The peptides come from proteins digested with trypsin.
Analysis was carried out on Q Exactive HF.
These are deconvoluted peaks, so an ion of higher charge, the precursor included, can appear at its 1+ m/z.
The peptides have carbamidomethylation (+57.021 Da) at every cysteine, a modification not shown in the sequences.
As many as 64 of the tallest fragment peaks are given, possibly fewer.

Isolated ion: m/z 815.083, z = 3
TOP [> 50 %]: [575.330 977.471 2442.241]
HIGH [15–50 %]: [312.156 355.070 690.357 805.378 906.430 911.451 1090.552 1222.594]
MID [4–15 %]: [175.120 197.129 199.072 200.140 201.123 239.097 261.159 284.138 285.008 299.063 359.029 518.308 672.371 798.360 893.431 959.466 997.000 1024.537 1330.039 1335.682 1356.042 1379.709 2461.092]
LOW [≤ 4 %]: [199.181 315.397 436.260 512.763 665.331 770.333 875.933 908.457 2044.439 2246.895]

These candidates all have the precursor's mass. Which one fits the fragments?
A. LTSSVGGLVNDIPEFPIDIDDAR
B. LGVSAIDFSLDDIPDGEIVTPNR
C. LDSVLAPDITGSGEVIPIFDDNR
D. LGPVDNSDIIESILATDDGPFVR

D = LGPVDNSDIIESILATDDGPFVR. b and y ions that find a matching peak: 1 for A, 1 for B, 1 for C and 11 for D.

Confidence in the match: secure, 99%
Labelled peaks: y1+ +R at 175.12; y4+ +PFV at 518.31; y5+ +G at 575.33; y6+ +D at 690.36; y7+ +D at 805.38; y8+ +T at 906.43; y9+ +A at 977.47; y10+ +L at 1090.55; b8+ at 798.36; b9+ +I at 911.45; b10+ +I at 1024.54; y9-H2O+ at 959.47; b7-H2O+ at 665.33; b9-H2O+ at 893.43; b12-H2O+ at 1222.59; b13-H2O+ at 1335.68; PV internal at 197.13; SI internal at 201.12; PVD internal at 312.16